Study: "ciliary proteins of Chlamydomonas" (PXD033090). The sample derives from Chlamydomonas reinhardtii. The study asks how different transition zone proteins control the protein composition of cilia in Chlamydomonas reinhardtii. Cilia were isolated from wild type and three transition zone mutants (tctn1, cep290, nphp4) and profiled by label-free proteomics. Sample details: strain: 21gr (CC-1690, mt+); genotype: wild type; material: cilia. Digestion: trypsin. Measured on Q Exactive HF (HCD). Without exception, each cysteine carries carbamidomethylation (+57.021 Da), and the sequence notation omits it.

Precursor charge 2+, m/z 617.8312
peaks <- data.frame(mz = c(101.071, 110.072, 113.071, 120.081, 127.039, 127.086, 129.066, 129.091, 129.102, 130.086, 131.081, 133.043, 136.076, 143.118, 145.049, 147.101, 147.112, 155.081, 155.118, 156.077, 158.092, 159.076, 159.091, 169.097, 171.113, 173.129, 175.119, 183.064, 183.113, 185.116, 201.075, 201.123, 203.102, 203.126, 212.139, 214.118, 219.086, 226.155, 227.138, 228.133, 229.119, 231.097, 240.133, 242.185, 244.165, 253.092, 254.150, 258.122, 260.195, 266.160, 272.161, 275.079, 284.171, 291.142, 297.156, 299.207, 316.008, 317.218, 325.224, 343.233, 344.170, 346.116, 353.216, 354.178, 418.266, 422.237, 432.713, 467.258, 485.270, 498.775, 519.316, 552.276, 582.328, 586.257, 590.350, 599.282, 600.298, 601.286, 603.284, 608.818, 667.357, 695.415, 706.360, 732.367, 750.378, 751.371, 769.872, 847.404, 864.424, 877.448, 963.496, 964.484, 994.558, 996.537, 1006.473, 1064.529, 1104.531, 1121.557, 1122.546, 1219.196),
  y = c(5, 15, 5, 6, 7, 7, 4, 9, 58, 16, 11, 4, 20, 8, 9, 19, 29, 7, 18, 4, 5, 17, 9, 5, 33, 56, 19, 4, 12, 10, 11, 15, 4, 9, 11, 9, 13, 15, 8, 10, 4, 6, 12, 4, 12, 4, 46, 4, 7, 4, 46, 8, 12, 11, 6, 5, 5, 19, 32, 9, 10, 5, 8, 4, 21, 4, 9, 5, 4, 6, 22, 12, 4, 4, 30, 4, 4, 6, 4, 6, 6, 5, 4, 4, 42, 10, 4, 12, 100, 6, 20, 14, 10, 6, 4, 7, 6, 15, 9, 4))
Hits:
  LGTVNCATTGIK (high, 90%)
Theoretical neutral mass: 1233.6387 Da; Precursor mass error: +7.4 ppm; Share of listed intensity explained: 60%; Backbone bonds with an ion: 11 of 11; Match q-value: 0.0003; Specificity: one end was not made by the enzyme; Residues the ladder does not order: none
Peaks accounted for: 147.112 (y1); 260.195 (y2); 317.218 (y3); 418.266 (y4); 519.316 (y5); 590.350 (y6); 750.378 (y7); 864.424 (y8); 432.713 (y8++); 963.496 (y9); 1064.529 (y10); 1121.557 (y11); 171.113 (b2); 272.161 (b3); 485.270 (b5); 129.102 (y1-H2O); 130.086 (y1-NH3); 242.185 (y2-H2O); 299.207 (y3-H2O); 732.367 (y7-H2O); 847.404 (y8-NH3); 1104.531 (y11-NH3); 552.276 (y11-H2O++); 254.150 (b3-H2O); 353.216 (b4-H2O); 467.258 (b5-H2O); 143.118 (a2); 244.165 (a3); 608.818 (parent-H2O++); 131.081 (int GT-CO); 159.076 (int GT); 173.129 (int TV-CO); 183.113 (int TV-H2O); 201.123 (int TV); 203.102 (int TT); 214.118 (int VN); 275.079 (int NC); 346.116 (int NCA); 133.043 (Imm-C(cam))